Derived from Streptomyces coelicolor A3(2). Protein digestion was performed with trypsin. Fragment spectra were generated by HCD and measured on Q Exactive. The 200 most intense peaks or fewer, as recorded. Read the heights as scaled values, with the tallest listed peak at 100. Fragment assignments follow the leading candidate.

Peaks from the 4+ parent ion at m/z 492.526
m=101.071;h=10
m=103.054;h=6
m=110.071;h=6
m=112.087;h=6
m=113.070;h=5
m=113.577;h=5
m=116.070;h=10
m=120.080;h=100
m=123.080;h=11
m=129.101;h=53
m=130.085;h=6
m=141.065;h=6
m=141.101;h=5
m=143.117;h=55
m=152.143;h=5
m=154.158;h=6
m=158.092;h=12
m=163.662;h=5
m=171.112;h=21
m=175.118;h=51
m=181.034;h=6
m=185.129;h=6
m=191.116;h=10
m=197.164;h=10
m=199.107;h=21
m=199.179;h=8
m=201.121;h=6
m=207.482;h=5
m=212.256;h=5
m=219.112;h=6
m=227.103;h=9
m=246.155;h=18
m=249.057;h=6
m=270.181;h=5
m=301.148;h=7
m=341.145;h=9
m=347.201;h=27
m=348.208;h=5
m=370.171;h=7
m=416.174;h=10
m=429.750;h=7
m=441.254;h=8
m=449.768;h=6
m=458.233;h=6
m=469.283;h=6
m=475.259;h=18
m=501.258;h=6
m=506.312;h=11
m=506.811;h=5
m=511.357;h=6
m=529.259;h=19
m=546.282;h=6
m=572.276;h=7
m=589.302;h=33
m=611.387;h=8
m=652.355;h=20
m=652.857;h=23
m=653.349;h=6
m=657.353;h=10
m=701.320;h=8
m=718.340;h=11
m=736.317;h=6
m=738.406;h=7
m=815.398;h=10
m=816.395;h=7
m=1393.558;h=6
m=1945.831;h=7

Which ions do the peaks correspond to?
101.071 [Q immonium] | 112.087 [R-NH3 immonium] | 158.092 [y1-NH3] | 175.118 [y1] | 246.155 [y2] | 270.181 [internal VGL] | 301.148 [b3] | 341.145 [internal PEN] | 347.201 [y3] | 348.208 [y3 M+1] | 416.174 [b4] | 458.233 [y4-NH3] | 475.259 [y4] | 529.259 [b5] | 572.276 [y5-NH3] | 589.302 [y5] | 657.353 [b6] | 701.320 [y6-NH3] | 718.340 [y6] | 738.406 [b7-H2O] | 815.398 [y7] | 816.395 [y7 M+1]

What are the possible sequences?
KGDDIKVGLLLPENQTAR
Certainty: 99%

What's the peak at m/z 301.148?
m/z 301.148 is assigned as b3, that is, the first 3 residues (KGD), charge 1+.

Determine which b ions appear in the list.
b3, b4, b5 and b6.